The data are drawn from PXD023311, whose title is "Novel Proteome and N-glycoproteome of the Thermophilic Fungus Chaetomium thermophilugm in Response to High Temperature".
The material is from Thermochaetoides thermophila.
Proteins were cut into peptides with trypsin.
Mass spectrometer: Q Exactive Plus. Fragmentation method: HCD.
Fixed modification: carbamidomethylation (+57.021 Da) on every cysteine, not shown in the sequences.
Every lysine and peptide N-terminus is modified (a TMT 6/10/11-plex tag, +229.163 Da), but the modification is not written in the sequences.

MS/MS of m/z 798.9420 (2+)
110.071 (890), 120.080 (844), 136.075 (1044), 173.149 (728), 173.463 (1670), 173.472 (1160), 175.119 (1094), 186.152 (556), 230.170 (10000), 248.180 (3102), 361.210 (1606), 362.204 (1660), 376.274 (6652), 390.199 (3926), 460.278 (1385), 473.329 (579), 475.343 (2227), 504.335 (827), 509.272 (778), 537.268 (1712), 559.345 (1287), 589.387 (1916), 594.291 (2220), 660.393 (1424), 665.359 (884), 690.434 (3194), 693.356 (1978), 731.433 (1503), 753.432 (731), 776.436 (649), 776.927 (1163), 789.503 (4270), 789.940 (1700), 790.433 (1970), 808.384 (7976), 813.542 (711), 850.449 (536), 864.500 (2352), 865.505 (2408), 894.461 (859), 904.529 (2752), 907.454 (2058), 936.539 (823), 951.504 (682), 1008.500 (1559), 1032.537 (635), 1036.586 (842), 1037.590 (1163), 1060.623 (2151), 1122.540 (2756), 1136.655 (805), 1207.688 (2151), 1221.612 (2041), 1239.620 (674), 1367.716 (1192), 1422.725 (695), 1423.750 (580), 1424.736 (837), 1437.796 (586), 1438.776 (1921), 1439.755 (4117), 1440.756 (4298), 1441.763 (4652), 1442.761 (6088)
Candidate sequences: {"CFGVDVTNVK": 0.99}
Elemental formula: C65[13C]8H119N15[15N]2O20S
Calculated mass: 1595.8747 Da
Precursor error: -3.3 ppm
Explained intensity: 54%
Protein match: Sulfite reductase [NADPH] flavoprotein component-like protein (CTHT_0043350, G0S8T8)
Residues: 1443-1452
Taxon: Chaetomium thermophilum
Order not shown by the fragments: none
Peak annotations:
* 120.08 = immonium F
* 230.17 = whole tag
* 362.20 = a(1)
* 376.27 = y(1)
* 390.20 = b(1)
* 475.34 = y(2)
* 509.27 = a(2)
* 537.27 = b(2)
* 589.39 = y(3)
* 594.29 = b(3)
* 665.36 = a(4)
* 690.43 = y(4)
* 693.36 = b(4)
* 789.50 = y(5)
* 789.94 = p-18(2+)
* 790.43 = p-17(2+)
* 808.38 = b(5)
* 904.53 = y(6)
* 907.45 = b(6)
* 1008.50 = b(7)
* 1060.62 = y(8)
* 1122.54 = b(8)
* 1207.69 = y(9)
* 1221.61 = b(9)
Probably co-isolated: MVVTAPEYVK/2 at m/z 797.97, with b(2) 460.28, b(3) 559.35, b(4) 660.39, b(5) 731.43, y(5) 864.50, y(7) 1036.59